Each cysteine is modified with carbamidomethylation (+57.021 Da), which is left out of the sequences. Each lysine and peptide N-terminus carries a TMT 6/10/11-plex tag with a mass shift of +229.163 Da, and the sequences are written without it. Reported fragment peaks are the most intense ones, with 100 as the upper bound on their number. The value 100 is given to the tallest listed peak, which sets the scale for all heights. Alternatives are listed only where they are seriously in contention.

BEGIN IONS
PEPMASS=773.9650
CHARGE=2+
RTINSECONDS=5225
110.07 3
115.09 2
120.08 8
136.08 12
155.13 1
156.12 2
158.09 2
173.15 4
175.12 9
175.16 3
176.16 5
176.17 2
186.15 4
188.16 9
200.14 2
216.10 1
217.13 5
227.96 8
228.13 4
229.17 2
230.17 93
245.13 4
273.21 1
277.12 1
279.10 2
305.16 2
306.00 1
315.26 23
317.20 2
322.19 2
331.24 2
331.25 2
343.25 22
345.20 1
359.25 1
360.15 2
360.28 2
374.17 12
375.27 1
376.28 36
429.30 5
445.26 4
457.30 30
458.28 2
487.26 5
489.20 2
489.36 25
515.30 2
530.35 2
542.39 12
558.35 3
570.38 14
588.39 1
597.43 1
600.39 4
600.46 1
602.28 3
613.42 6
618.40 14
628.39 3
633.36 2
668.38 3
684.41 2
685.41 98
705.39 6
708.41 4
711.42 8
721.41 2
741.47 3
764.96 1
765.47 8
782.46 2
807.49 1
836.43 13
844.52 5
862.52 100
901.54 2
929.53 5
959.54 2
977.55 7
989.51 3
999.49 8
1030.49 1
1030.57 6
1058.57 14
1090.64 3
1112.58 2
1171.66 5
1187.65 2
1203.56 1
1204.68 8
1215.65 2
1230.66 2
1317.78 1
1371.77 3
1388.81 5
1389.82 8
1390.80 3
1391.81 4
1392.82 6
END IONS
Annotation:
ion	m/z
immonium F	120.08
internal NL-CO	200.14
internal PF-CO	217.13
internal NL	228.13
whole tag	230.17
internal PF	245.13
internal FE	277.12
a1+	315.26
b1+	343.25
y1-NH3+	359.25
internal DPF	360.15
internal PFE	374.17
y1+	376.28
a2+	429.30
b2+	457.30
internal PFEI	487.26
internal DPFE	489.20
y2+	489.36
a3+	542.39
b3+	570.38
y3-H2O+	600.39
y3+	618.40
b4-NH3+	668.38
b4+	685.41
prec-H2O++	764.96
y4+	765.47
b5+	782.46
y5-H2O+	844.52
y5+	862.52
a6+	901.54
b6+	929.53
y6-H2O+	959.54
y6+	977.55
a7+	1030.57
b7+	1058.57
y7+	1090.64
b8+	1171.66
y8-NH3+	1187.65
y8+	1204.68
Best match: INLDPFEIK
Probability: 99%
Modifications: only the fixed ones
Calculated mass: 1545.9172 Da
Precursor mass error: -1.1 ppm
Explained intensity: 74%
Bonds covered: 8 of 8
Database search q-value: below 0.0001
Protein match: ABC-type glutathione-S-conjugate transporter (MRP, Q7KTC0)
Position in protein: 1403-1411
Organism: Drosophila melanogaster
Residues whose order the peaks leave open: none

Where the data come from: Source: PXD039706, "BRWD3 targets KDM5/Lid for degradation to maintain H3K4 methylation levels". The material is from Drosophila melanogaster. Experimental condition: material: embryos; time: 18-24 h after egg laying; extract: anti-HA immunoprecipitation; mixed conditions: BRWD3-HA IP and Oregon-R control IP, 3 replicates each. Digestion of the proteins employed trypsin. Run on Orbitrap Fusion, fragmented with HCD.